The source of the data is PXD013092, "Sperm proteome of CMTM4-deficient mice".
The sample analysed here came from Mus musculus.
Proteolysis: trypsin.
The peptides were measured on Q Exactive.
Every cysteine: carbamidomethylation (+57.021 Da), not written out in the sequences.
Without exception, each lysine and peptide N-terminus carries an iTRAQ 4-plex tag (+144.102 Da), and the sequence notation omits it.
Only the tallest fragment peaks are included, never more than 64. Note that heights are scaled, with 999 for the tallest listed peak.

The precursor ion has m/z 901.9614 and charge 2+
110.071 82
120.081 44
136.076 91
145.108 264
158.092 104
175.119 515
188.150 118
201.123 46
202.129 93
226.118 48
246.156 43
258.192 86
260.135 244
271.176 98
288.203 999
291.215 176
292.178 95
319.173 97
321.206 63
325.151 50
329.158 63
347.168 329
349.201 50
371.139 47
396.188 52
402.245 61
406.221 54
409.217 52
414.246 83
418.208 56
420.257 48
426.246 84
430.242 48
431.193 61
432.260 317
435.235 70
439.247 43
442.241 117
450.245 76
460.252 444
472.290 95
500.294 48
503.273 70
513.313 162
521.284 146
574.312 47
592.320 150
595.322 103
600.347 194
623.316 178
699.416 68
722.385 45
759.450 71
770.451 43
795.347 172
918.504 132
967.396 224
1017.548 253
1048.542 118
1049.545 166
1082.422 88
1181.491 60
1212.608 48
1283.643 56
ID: GFTAAYPTQSSIPYR
Posterior probability: 0.99
PTMs: only the fixed ones | Formula: C80[13C]3H123N20[15N]O24 | Calculated mass: 1801.9121 Da | Bonds covered: 9 of 14 | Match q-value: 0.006 | Observed mass: 1801.908 Da | Order not shown by the fragments: P7-Q9, S10-I12, P13-Y14
Assignments:
- 175.119: y1
- 145.108: whole tag
- 592.320: b5
- 521.284: b4
- 1048.542: y9
- 158.092: y1-NH3
- 202.129: b1
- 136.076: imm. Y
- 450.245: b3
- 503.273: b4-H2O
- 435.235: y3
- 321.206: a2
- 418.208: y3-NH3
- 349.201: b2
- 574.312: b5-H2O
- 722.385: y6
- 120.081: imm. F